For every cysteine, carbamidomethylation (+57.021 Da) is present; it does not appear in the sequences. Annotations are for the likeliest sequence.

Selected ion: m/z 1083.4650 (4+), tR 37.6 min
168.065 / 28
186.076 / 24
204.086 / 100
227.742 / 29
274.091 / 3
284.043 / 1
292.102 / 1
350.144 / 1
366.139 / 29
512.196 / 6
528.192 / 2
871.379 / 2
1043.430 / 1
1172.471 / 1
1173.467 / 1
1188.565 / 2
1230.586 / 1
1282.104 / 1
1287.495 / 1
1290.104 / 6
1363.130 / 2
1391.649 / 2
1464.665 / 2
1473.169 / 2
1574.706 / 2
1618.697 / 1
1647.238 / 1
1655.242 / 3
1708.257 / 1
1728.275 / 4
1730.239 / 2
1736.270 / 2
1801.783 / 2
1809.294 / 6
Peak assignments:
871.379 y6
1043.430 y8
1172.471 y9
1287.495 y10
168.065 HexNAc-2H2O
186.076 HexNAc-H2O
204.086 HexNAc
274.091 NeuAc-H2O
292.102 NeuAc
366.139 HexHexNAc
528.192 Hex2HexNAc
1188.565 Y0^2
1290.104 Y1^2
1391.649 Y2^2
1173.467 y9 13C
Top candidate: VLTLANFTTKDEGDYMCELR plus an N-glycan near 1955 Da; its composition is open, very likely, 90%
Precursor neutral mass: 4329.831 Da

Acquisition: Digestion: trypsin. The technique used to fragment the peptides was HCD.